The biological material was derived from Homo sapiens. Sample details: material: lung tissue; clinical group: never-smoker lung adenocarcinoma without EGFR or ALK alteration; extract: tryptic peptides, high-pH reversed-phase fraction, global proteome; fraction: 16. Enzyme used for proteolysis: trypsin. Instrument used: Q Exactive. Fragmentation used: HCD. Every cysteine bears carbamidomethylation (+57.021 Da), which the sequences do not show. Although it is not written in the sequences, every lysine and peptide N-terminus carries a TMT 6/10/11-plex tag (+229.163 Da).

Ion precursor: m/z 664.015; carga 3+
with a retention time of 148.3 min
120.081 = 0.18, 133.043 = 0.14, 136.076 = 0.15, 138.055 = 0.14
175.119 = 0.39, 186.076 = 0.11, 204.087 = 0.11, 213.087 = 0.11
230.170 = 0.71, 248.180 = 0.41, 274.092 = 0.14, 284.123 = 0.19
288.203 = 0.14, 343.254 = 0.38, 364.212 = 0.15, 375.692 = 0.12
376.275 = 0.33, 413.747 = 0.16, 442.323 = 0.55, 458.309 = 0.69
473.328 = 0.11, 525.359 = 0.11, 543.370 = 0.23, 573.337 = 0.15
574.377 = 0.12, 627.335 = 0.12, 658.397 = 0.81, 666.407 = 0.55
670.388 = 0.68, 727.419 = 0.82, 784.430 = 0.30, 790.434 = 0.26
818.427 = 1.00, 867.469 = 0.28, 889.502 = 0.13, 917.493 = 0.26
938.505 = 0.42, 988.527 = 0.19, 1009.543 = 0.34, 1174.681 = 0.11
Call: LVTDCVAAM[Oxidation]NPDAVLR 0.99
Modifications: oxidation on M9
Elemental formula: C81[13C]4H145N22[15N]O27S2
Backbone bonds with an ion: 13 of 15
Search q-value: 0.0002
Protein match: 3'(2'),5'-bisphosphate nucleotidase 1 (BPNT1, O95861)
Protein positions: 202-217
Precursor neutral mass: 1989.023 Da
Fragment ions:
m/z 818.427: b5
m/z 658.397: b4
m/z 230.170: whole tag
m/z 458.309: y4
m/z 670.388: y6
m/z 442.323: b2
m/z 938.505: y9-CH4SO
m/z 175.119: y1
m/z 343.254: b1
m/z 1009.543: y10-CH4SO
m/z 784.430: y7
m/z 867.469: y8-CH4SO
m/z 917.493: b6
m/z 790.434: a5
m/z 543.370: b3
m/z 988.527: b7
m/z 284.123: int(PDA)
m/z 573.337: y5
m/z 133.043: Imm-C(cam)
m/z 288.203: y2
m/z 889.502: a6
m/z 213.087: int(PD)
m/z 525.359: b3-H2O